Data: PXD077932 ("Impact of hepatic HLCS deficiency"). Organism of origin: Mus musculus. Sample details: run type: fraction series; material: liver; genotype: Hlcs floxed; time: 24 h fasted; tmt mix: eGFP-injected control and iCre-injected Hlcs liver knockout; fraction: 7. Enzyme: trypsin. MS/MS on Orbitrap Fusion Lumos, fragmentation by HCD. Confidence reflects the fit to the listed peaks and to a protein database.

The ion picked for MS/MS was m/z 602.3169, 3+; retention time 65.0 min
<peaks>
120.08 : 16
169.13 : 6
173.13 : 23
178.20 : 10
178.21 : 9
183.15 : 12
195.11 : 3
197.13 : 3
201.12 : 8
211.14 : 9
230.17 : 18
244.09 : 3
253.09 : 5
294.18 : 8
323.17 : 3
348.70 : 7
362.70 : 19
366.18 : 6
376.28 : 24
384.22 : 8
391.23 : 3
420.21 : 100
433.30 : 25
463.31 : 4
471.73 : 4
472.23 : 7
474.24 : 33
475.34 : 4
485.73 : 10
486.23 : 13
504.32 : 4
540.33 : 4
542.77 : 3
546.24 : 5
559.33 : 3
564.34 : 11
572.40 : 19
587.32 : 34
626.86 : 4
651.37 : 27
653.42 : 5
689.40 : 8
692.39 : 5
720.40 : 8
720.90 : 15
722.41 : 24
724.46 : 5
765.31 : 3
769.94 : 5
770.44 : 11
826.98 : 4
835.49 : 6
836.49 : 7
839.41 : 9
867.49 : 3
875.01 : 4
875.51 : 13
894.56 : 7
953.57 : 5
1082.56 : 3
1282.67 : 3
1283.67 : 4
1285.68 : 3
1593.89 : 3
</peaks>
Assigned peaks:
376.28	y1 +K[TMT6plex]
433.30	y2 +G
564.34	y3 +M
651.37	y4 +S
722.41	y5 +A
835.49	y6 +L
474.24	b2 +[TMT6plex]-ED
587.32	b3 +L
362.70	b4++ +H
839.41	b5 +D
420.21	b5++
485.73	b6++ +M
559.33	a3
253.09	internal HD
366.18	internal DLH
230.17	intact tag
Best match: [TMT6plex]-EDLHDMLASMGK[TMT6plex] - 99%
Mods: a TMT 6/10/11-plex tag on the N-terminus and a TMT 6/10/11-plex tag on K12; Formula: C71[13C]8H131N17[15N]2O24S2; Monoisotopic mass: 1803.9265 Da; Mass error: +1.3 ppm; Bonds covered: 10 of 11; Stretches of unproven order: E1-D2